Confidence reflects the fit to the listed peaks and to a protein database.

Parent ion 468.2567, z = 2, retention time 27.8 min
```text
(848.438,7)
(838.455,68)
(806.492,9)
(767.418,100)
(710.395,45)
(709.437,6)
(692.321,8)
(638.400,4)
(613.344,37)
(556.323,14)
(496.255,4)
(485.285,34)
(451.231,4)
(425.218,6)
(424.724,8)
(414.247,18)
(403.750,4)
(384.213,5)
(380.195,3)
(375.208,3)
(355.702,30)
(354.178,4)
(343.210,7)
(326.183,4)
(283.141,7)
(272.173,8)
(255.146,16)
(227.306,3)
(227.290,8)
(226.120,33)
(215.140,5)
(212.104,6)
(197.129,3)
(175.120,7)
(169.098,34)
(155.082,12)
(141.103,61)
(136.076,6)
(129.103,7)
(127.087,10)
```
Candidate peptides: {"PAGPGAAAAPR": "secure, 99%"}
PTMs: none
Chemical formula: C40H66N14O12
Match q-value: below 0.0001
Observed mass: 934.499 Da
Order not shown by the fragments: none
Fragment annotation:
175.12,y1
272.17,y2
343.21,y3
414.25,y4
485.29,y5
556.32,y6
613.34,y7
710.40,y8
355.70,y8^2+
767.42,y9
384.21,y9^2+
838.46,y10
169.10,b2
226.12,b3
380.20,b5
451.23,b6
255.15,y2-17
326.18,y3-17
141.10,a2
127.09,internal GP-28
155.08,internal GP
212.10,internal GPG
283.14,internal AGPG

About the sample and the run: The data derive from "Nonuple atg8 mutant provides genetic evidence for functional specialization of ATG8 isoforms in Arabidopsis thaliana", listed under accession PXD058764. Organism: Arabidopsis thaliana. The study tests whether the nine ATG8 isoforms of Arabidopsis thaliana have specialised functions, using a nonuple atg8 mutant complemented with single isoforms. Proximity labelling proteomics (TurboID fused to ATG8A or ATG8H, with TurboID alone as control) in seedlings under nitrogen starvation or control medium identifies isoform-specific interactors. Sample conditions: strain: Col-0; material: seedlings, 7-day-old; extract: streptavidin pull-down of biotinylated proteins, on-bead trypsin digest. Protease for the digest: trypsin. Instrument: Orbitrap Exploris 480 (fragmentation by HCD).